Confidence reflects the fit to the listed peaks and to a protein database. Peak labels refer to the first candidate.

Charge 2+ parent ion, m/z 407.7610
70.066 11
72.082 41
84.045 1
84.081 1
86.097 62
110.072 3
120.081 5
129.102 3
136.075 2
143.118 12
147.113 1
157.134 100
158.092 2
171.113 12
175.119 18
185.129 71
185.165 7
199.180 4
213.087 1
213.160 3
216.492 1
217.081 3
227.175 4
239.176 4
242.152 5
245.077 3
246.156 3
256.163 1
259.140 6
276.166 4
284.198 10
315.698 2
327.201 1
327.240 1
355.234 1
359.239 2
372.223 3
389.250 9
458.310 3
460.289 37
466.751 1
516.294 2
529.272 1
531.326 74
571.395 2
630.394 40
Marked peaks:
- y(1), 175.119
- y(2), 276.166
- y(3), 389.250
- y(4), 460.289
- y(5), 531.326
- y(6), 630.394
- y(6)^2, 315.698
- b(2), 185.129
- b(3), 284.198
- b(4), 355.234
- y(1)-17, 158.092
- y(2)-17, 259.140
- y(3)-17, 372.223
- a(2), 157.134
- a(4), 327.240
- int VA-28, 143.118
- int VA, 171.113
- int LV-28, 185.165
- int LV, 213.160
- int VAA, 242.152
- int AAL, 256.163
- immonium V, 72.082
- immonium L/I, 86.097
Match: ALVAALTR (99%)
Modified residues: none; Chemical formula: C36H67N11O10; Monoisotopic mass: 813.5072 Da; Mass error: +0.3 ppm; Matched intensity: 89%; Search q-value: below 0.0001; Protein match: ATP-grasp domain-containing protein (FRAAL4655, Q0RGT9); Position in protein: 10-17; Observed mass: 813.507 Da; Residues the ladder does not order: A1-L2

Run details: Taxonomy: Frankia alni ACN14a. Recorded for this sample: strain: ACN14a. Digestion enzyme: trypsin. Spectra from Q Exactive.